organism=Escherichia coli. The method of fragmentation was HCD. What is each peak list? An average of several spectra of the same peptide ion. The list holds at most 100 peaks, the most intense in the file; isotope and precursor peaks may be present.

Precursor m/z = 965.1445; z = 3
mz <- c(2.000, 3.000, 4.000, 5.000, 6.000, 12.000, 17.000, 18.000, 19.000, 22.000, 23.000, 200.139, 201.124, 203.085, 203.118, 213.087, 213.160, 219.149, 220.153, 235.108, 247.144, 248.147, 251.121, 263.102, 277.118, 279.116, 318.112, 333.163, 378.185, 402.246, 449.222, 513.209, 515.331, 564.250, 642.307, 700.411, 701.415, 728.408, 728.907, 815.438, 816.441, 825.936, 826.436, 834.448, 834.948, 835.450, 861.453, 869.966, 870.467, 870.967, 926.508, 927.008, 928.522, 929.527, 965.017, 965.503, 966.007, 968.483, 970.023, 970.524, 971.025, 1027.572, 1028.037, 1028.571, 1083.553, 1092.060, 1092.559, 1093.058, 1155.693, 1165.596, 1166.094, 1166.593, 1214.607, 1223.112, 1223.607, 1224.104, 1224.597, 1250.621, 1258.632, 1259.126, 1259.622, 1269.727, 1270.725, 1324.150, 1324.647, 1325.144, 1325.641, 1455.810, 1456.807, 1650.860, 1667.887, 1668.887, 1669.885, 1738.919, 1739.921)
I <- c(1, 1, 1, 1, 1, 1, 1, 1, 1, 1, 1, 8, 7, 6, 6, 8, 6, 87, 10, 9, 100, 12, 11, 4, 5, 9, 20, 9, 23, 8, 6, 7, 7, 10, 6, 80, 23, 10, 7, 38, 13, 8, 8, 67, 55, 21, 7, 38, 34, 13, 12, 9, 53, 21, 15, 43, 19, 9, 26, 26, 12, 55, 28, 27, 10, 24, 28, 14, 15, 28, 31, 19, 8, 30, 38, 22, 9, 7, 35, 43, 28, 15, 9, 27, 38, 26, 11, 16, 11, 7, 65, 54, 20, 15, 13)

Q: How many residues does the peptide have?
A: Length: 25 residues.

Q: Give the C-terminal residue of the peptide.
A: Arginine, R.

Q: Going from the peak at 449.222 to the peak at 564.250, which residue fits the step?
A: The interval measures 115.028 and matches aspartate (D), residue mass 115.027.

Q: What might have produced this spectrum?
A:
* VFMADFEDSLAPDWNKVIDGQINLR: almost certain, 99%

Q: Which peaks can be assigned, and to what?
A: 402.25 y3+ | 515.33 y4+ | 700.41 y6+ | 815.44 y7+ | 928.52 y8+ | 1155.69 y10+ | 1269.73 y11+ | 1455.81 y12+ | 728.41 y12++ | 1667.89 y14+ | 834.45 y14++ | 1738.92 y15+ | 869.97 y15++ | 926.51 y16++ | 970.02 y17++ | 1092.06 y19++ | 1165.60 y20++ | 1223.11 y21++ | 1258.63 y22++ | 1324.15 y23++ | 247.14 b2+ | 378.19 b3+ | 449.22 b4+ | 564.25 b5+ | 1650.86 y14-NH3+ | 825.94 y14-NH3++ | 861.45 y15-NH3++ | 1083.55 y19-NH3++ | 219.15 a2+ | 201.12 int(SL) | 203.09 int(MA) | 213.09 int(PD) | 213.16 int(VI) | 235.11 int(DF-CO) | 251.12 int(FM-CO) | 263.10 int(DF) | 277.12 int(FE) | 279.12 int(FM) | 318.11 int(MAD) | 513.21 int(PDWN) | 220.15 a2+ isotope | 248.15 b2+ isotope | 701.42 y6+ isotope | 728.91 y12++ isotope | 816.44 y7+ isotope | 826.44 y14-NH3++ isotope | 834.95 y14++ isotope | 835.45 y14++ 2nd isotope | 870.47 y15++ isotope | 870.97 y15++ 2nd isotope | 927.01 y16++ isotope | 929.53 y8+ isotope | 970.52 y17++ isotope | 971.03 y17++ 2nd isotope | 1092.56 y19++ isotope | 1093.06 y19++ 2nd isotope | 1166.09 y20++ isotope | 1166.59 y20++ 2nd isotope | 1223.61 y21++ isotope | 1224.10 y21++ 2nd isotope | 1224.60 y21++ 3rd isotope | 1259.13 y22++ isotope | 1259.62 y22++ 2nd isotope | 1270.73 y11+ isotope | 1324.65 y23++ isotope | 1325.14 y23++ 2nd isotope | 1325.64 y23++ 3rd isotope | 1456.81 y12+ isotope | 1668.89 y14+ isotope | 1669.89 y14+ 2nd isotope | 1739.92 y15+ isotope

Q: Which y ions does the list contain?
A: y3, y4, y6, y7, y8, y10, y11, y12, y14, y15, y16, y17, y19, y20, y21, y22 and y23.

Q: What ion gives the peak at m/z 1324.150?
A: m/z 1324.150 is due to y23++, that is, the last 23 residues (MADFEDSLAPDWNKVIDGQINLR), charge 2+.